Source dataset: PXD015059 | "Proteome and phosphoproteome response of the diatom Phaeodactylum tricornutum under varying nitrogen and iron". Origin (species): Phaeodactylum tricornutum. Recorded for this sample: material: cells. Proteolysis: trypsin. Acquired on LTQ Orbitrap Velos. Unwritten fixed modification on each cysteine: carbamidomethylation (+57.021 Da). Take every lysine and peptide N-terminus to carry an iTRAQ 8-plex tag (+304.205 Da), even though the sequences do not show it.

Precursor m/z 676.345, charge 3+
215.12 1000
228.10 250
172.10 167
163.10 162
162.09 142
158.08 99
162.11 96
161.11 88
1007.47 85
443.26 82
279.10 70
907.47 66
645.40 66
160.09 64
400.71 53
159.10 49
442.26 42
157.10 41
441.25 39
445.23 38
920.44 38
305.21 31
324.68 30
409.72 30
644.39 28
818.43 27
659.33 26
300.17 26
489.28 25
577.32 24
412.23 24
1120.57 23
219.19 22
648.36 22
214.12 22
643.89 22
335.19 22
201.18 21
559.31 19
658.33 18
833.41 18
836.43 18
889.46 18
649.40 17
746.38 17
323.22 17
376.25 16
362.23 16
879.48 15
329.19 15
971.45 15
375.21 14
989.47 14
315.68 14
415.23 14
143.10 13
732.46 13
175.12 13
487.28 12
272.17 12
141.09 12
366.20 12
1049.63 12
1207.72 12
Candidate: GNTATSAISSSSTQTGPR
Reliability: 90%
PTMs: only the fixed ones
Elemental formula: C74[13C]7H139N26[15N]O33
Theoretical neutral mass: 2026.0234 Da
Bonds covered: 12 of 17
Protein match: RRM domain-containing protein (PHATRDRAFT_43274, B7FR73)
Position in protein: 283-300
Residues whose order the peaks leave open: N2-T3, T5-S6, S12-T15
Ions assigned:
215.12 1000 unassigned
228.10 250 unassigned
172.10 167 unassigned
163.10 162 unassigned
162.09 142 unassigned
158.08 99 unassigned
162.11 96 unassigned
161.11 88 unassigned
1007.47 85 y10
443.26 82 unassigned
279.10 70 unassigned
907.47 66 b7
645.40 66 unassigned
160.09 64 unassigned
400.71 53 unassigned
159.10 49 unassigned
442.26 42 unassigned
157.10 41 unassigned
441.25 39 unassigned
445.23 38 unassigned
920.44 38 y9
305.21 31 unassigned
324.68 30 unassigned
409.72 30 unassigned
644.39 28 unassigned
818.43 27 b6-H2O
659.33 26 unassigned
300.17 26 unassigned
489.28 25 unassigned
577.32 24 b3
412.23 24 y4-H2O
1120.57 23 y11
219.19 22 unassigned
648.36 22 b4
214.12 22 unassigned
643.89 22 unassigned
335.19 22 unassigned
201.18 21 unassigned
559.31 19 b3-H2O
658.33 18 unassigned
833.41 18 y8
836.43 18 b6
889.46 18 b7-H2O
649.40 17 unassigned
746.38 17 y7
323.22 17 unassigned
376.25 16 unassigned
362.23 16 b1
879.48 15 a7
329.19 15 y3
971.45 15 unassigned
375.21 14 unassigned
989.47 14 y10-H2O
315.68 14 unassigned
415.23 14 unassigned
143.10 13 unassigned
732.46 13 unassigned
175.12 13 y1
487.28 12 unassigned
272.17 12 y2
141.09 12 unassigned
366.20 12 unassigned
1049.63 12 unassigned
1207.72 12 unassigned